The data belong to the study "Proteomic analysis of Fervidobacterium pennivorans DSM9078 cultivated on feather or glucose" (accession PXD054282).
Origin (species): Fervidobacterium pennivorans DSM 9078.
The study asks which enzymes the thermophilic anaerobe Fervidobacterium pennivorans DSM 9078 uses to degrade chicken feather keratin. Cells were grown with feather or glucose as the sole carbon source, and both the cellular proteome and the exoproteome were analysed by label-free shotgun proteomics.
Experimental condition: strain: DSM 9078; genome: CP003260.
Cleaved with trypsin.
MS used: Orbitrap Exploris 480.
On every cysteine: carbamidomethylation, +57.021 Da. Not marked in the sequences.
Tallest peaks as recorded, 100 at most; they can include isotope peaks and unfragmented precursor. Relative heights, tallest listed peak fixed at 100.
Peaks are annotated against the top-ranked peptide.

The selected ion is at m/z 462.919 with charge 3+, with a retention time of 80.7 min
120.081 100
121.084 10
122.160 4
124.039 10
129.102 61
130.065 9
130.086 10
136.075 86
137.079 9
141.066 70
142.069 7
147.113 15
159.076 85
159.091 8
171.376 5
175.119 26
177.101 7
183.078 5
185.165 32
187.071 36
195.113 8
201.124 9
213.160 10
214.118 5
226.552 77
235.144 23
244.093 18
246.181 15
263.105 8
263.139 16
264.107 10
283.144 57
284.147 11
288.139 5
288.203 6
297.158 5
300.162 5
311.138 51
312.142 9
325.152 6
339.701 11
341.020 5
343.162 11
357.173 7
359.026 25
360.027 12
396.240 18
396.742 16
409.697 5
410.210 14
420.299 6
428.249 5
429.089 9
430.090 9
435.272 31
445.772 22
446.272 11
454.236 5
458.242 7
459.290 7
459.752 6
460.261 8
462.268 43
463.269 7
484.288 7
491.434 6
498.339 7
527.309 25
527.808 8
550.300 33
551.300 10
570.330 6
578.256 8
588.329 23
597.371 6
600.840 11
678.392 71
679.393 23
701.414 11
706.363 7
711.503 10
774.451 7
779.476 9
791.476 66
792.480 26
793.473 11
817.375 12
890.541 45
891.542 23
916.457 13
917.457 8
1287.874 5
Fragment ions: 175.119 = y1 +R, 288.203 = y2 +L, 435.272 = y3 +F, 550.300 = y4 +D, 678.392 = y5 +K, 339.701 = y5(2+), 791.476 = y6 +I, 396.240 = y6(2+), 890.541 = y7 +V, 445.772 = y7(2+), 527.309 = y8(2+) +Y, 600.840 = y9(2+) +F, 187.071 = b2 +GE, 774.451 = y6-NH3, 578.256 = b5-H2O, 159.076 = a2, 185.165 = internal VI-CO, 213.160 = internal VI, 235.144 = internal YV-CO, 263.139 = internal YV, 283.144 = internal FY-CO, 311.138 = internal FY, 410.210 = internal FYV, 120.081 = immonium F, 136.075 = immonium Y, 121.084 = immonium F M+1, 137.079 = immonium Y M+1, 284.147 = internal FY-CO M+1, 312.142 = internal FY M+1, 396.742 = y6(2+) M+1, 446.272 = y7(2+) M+1, 527.808 = y8(2+) M+1, 551.300 = y4 M+1, 679.393 = y5 M+1, 792.480 = y6 M+1, 891.542 = y7 M+1
Likeliest peptide: GEFYVIKDFLR
Certainty: 0.99
Modifications: none
Explained intensity: 60%
Protein: Metal-dependent carboxypeptidase (Ferpe_0864, H9UBT5)
Position in protein: 434-444
Taxon: Fervidobacterium pennivorans
Observed mass: 1385.735 Da